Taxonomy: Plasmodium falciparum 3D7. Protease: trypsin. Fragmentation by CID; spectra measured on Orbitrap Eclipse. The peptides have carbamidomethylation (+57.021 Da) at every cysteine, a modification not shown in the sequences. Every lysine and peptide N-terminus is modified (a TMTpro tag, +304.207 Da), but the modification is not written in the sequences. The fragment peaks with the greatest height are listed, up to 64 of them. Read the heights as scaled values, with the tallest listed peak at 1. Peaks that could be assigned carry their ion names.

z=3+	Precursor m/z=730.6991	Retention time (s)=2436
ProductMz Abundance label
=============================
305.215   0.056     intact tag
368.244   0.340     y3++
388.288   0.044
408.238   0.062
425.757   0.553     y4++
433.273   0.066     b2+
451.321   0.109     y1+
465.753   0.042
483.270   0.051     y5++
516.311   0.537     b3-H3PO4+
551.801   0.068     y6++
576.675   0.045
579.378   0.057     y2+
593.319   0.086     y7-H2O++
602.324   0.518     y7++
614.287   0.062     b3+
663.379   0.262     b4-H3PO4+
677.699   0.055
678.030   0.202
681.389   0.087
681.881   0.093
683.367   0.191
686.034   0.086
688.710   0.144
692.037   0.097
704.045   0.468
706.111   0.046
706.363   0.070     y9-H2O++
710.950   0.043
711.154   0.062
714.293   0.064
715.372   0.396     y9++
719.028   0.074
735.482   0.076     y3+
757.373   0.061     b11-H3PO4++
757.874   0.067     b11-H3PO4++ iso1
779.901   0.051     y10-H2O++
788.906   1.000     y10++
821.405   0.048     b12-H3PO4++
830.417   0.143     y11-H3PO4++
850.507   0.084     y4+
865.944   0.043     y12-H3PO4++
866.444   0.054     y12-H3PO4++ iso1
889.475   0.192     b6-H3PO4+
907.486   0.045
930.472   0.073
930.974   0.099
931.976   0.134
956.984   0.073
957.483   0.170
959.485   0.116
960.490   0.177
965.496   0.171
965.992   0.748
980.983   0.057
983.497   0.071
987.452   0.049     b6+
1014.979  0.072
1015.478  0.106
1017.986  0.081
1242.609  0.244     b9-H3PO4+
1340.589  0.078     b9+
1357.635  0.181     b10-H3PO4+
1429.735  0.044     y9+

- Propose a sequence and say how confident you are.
  GAT(ph)FPETHDDRQK, probability 99%

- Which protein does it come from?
  Tyrosine kinase-like protein (PF3D7_1349300, Q8IDK6), residues 1266 to 1278.

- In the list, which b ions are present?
  b2, b3, b6 and b9.

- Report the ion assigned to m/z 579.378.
  m/z 579.378: y2+, the last 2 residues (QK), charge 1+.